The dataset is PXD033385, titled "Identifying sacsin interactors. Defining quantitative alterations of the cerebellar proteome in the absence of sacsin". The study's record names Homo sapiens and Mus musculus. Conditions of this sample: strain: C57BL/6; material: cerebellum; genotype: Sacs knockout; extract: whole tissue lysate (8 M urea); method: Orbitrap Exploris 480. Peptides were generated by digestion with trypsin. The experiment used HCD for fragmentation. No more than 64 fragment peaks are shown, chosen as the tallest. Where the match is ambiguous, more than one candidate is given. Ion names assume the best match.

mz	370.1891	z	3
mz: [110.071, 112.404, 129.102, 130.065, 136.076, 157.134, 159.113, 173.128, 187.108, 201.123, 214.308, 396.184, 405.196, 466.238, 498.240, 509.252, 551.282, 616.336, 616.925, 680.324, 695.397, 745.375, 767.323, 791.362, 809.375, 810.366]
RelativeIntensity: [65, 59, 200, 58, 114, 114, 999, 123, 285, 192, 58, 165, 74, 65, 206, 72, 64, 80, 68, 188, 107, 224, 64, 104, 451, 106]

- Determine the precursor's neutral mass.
  In daltons, 1107.545, from (m/z − 1.00728) × 3.

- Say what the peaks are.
  y4 at 551.282, y5 at 680.324, y6 at 809.375, y6++ at 405.196, y8++ at 498.240, b2 at 201.123, y1-H2O at 129.102, y6-CH4SO at 745.375, y6-H2O at 791.362, y6-H2O++ at 396.184, y8-CH4SO++ at 466.238, a2 at 173.128

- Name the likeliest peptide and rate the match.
  LSVEEEM[Oxidation]KK - very high

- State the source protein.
  BTB/POZ domain-containing protein KCTD8 (KCTD8, Q6ZWB6, Homo sapiens), residues 434 to 442; number of other genes with the same peptide: 1.